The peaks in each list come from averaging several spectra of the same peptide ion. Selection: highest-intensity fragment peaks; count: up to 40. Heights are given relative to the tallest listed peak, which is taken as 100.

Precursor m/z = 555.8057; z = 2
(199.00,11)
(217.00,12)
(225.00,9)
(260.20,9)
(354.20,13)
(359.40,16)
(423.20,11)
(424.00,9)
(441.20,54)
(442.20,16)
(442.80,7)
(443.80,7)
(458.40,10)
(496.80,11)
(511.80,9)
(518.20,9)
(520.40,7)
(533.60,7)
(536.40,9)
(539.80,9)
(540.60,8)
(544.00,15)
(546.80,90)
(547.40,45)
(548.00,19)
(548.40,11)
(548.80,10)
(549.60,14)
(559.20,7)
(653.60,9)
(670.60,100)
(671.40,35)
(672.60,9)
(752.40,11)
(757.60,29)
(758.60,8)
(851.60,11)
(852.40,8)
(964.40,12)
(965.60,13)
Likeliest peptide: Q(pyro)IESPDVVLK [99%]
Modifications: cyclisation to pyroglutamate on Q1 | Molecular formula: C50H83N11O17 | Calculated mass: 1109.5968 Da | Share of listed intensity explained: 64% | Cleavages seen: 7 of 9
Fragment matches:
670.60  y6
546.80  prec-H2O(2+)
441.20  b4
671.40  y6 iso1
757.60  y7
442.20  b4 iso1
359.40  y3
354.20  b3
964.40  b9
851.60  b8
423.20  b4-H2O
752.40  b7
458.40  y4
225.00  b2
260.20  y2
758.60  y7 iso1
852.40  b8 iso1
443.80  y8(2+)
520.40  b5-H2O

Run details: The sample was sourced from Danio rerio. Which fragmentation method? CID. Fragment masses are of low resolution, good to about 0.5 m/z.